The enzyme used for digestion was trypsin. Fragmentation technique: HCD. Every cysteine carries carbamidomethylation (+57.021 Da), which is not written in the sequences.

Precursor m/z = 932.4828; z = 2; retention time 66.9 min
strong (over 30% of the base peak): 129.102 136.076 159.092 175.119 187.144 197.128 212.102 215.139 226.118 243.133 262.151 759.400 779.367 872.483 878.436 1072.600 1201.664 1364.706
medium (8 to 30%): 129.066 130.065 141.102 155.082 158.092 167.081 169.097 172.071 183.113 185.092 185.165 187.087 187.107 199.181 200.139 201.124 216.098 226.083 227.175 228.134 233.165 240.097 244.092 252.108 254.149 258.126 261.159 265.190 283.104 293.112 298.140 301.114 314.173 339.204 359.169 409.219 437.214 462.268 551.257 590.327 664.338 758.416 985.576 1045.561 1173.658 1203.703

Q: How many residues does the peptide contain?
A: A total of 16 residues.

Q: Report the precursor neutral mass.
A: 1862.951 Da, from (m/z − 1.00728) × 2.

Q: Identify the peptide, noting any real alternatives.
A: ELAWYESILPAESSLR
Estimated confidence: 99%

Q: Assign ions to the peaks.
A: {"175.119": "y1", "462.268": "y4", "759.400": "y7", "872.483": "y8", "985.576": "y9", "1072.600": "y10", "1364.706": "y12", "243.133": "b2", "314.173": "b3", "158.092": "y1-NH3", "215.139": "a2", "298.140": "int PAE", "136.076": "immonium Y", "159.092": "immonium W"}